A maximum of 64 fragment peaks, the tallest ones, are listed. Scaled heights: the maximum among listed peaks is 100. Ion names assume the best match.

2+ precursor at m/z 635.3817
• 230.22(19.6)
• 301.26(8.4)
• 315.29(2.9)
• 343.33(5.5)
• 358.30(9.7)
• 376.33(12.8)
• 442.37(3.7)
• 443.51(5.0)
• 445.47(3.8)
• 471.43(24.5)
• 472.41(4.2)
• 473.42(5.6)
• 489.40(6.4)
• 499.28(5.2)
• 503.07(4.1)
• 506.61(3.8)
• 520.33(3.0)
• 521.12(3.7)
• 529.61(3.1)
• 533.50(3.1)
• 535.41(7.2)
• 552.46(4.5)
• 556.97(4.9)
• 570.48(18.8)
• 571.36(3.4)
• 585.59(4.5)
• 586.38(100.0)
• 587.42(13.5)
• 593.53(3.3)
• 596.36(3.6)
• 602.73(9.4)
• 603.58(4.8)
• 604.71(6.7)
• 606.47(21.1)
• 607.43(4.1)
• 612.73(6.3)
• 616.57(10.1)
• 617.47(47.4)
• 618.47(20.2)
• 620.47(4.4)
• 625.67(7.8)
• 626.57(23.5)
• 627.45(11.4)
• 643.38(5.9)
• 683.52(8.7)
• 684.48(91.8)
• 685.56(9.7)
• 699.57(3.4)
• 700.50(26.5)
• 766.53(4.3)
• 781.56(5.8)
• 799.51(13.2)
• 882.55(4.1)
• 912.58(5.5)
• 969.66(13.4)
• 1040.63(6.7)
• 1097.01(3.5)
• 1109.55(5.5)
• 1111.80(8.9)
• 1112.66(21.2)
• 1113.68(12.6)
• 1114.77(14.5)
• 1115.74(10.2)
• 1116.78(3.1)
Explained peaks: 301.26 = b1; 358.30 = b2; 376.33 = y1; 443.51 = a3; 471.43 = b3; 472.41 = b3 isotope; 473.42 = y2; 552.46 = y3-H2O; 570.48 = y3; 571.36 = y3 isotope; 586.38 = b4; 587.42 = b4 isotope; 626.57 = precursor-H2O²⁺; 627.45 = y4; 643.38 = b5; 684.48 = y5; 685.56 = y5 isotope; 700.50 = b6; 799.51 = y6; 912.58 = y7; 969.66 = y8
Candidate: (+229.16)-AGIN(+0.98)GGPPK(+229.16)
Estimated confidence: confident, 99%
Elemental formula: C51[13C]8H98N12[15N]2O16
Precursor mass error: -0.5 ppm
Matched intensity: 54%
Bonds covered: 8 of 8

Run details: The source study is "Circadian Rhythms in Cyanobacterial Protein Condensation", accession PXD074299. The sample analysed here came from Synechococcus elongatus PCC 7942 = FACHB-805. The sample: strain: PCC 7942; time: dusk; extract: insoluble pellet fraction. Digestion: trypsin. Setup: Orbitrap Fusion Lumos, CID. Fragments were measured at unit resolution, so match them within 0.5 m/z.